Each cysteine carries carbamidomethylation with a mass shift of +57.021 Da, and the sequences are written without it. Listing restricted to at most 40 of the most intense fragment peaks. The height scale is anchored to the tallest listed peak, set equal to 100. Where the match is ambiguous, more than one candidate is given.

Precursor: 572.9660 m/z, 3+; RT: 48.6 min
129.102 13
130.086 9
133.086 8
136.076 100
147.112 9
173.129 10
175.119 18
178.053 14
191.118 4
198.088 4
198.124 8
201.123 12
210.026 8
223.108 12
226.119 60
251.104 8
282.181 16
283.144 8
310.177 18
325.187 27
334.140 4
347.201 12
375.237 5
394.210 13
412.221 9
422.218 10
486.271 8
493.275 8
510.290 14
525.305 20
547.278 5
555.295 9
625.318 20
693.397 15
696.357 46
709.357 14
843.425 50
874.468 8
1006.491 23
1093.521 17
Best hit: LSVPQVSYFADSLYK
Posterior probability: 0.99
Modifications: none | Mass error: -0.5 ppm | Explained intensity: 82% | Backbone bonds with an ion: 11 of 14 | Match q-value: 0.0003 | Residues whose order the peaks leave open: L1-S2, P4-Q5, S12-L13
Explained peaks: imm(Y) = 136.076, int(PQ) = 226.119, y7 = 843.425, y6 = 696.357, int(VPQ) = 325.187, y8 = 1006.491, y5 = 625.318, b5 = 525.305, y2 = 310.177, y9 = 1093.521, b3-H2O = 282.181, b7-H2O = 693.397, y4 = 510.290, y12^2+ = 709.357, y1-H2O = 129.102, int(SY-CO) = 223.108, b2 = 201.123, a2 = 173.129, y7^2+ = 422.218, y1 = 147.112, int(SVPQ) = 412.221, y1-NH3 = 130.086, int(PQ-CO) = 198.124, int(SY) = 251.104, b8 = 874.468, int(FAD) = 334.140

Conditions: Digested with trypsin. Which instrument and fragmentation? Q Exactive Plus and HCD.